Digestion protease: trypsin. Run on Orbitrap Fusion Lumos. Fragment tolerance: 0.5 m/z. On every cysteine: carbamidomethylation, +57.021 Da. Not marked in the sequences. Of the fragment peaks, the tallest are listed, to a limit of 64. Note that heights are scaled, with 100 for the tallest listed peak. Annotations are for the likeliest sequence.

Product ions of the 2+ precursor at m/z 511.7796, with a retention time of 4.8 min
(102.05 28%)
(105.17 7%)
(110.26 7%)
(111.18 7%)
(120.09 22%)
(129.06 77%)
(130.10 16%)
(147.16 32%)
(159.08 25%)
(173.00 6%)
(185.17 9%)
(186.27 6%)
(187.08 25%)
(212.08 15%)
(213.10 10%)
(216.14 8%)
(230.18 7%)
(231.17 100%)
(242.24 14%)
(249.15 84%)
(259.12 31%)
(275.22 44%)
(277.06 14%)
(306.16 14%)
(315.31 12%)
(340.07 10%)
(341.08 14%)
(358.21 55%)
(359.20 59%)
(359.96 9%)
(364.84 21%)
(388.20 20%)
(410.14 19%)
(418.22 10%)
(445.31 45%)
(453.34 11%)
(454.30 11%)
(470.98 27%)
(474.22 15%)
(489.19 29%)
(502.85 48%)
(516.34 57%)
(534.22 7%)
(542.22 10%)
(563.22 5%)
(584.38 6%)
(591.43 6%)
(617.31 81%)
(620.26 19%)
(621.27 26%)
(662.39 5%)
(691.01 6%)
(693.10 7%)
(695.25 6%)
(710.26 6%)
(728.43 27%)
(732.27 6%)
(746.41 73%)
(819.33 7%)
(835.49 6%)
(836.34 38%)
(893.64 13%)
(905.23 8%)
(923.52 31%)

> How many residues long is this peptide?
9 residues.

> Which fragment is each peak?
| m/z | ion |
|---|---|
| 102.05 | a1 |
| 120.09 | imm(F) |
| 129.06 | y1-H2O |
| 147.16 | y1 |
| 249.15 | a2 |
| 259.12 | b2-H2O or y5 2+ |
| 275.22 | y2 |
| 277.06 | b2 |
| 364.84 | y7-H2O 2+ |
| 388.20 | y3 or b3-H2O |
| 445.31 | y4 |
| 489.19 | b4-H2O |
| 502.85 | precursor-H2O 2+ |
| 516.34 | y5 |
| 617.31 | y6 |
| 728.43 | y7-H2O |
| 746.41 | y7 |
| 893.64 | y8 |

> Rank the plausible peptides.
EFETAGLKK (0.99)

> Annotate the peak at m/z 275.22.
The signal at m/z 275.22 is annotated y2: the last 2 residues (KK), charge 1+.

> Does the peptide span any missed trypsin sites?
1 found, after K8.

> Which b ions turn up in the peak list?
b2.

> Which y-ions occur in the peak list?
y1, y2, y4, y5, y6, y7 and y8.